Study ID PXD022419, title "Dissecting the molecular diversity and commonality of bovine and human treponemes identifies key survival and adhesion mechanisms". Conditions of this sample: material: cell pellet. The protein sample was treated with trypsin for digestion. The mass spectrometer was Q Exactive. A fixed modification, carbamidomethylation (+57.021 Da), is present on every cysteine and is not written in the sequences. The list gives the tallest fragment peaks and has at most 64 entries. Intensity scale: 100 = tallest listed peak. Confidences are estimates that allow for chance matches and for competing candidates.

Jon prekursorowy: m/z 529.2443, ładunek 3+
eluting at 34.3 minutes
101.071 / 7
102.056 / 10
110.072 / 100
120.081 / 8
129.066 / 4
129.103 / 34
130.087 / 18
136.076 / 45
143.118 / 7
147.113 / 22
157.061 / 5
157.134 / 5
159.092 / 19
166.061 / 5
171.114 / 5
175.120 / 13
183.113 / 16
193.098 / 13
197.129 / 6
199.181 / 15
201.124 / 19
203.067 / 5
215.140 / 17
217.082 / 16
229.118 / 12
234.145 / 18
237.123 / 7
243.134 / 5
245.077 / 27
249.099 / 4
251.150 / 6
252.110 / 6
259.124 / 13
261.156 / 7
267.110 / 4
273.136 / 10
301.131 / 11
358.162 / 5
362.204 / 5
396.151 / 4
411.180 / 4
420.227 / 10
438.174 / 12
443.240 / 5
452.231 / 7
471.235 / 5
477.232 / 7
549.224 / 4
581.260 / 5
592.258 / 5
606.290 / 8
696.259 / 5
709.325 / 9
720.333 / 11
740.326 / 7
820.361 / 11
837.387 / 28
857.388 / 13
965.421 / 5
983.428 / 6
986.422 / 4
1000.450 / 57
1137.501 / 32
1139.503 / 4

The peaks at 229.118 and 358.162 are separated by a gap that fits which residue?
Between the peaks lies a gap of 129.044, matching glutamate (E), for which the residue mass is 129.043.

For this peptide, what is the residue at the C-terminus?
That is lysine (K).

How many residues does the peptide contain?
The peptide is 13 residues long.

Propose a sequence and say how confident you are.
LDEIEEHNADWSK, near certain, 99%

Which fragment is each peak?
102.056 [imm E]; 110.072 [imm H]; 129.103 [y1-H2O]; 130.087 [y1-NH3]; 147.113 [y1]; 159.092 [imm W]; 201.124 [a2]; 229.118 [b2]; 234.145 [y2]; 259.124 [y4-H2O++]; 358.162 [b3]; 396.151 [int(EEH)]; 420.227 [y3]; 438.174 [int(HNAD)]; 606.290 [y5]; 720.333 [y6]; 857.388 [y7]

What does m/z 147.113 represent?
Peak at m/z 147.113, assigned y1: the last residue (K), charge 1+.

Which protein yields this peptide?
DNA topoisomerase 1 (topA, A0AA87NPK7, Treponema medium), residues 540 to 552.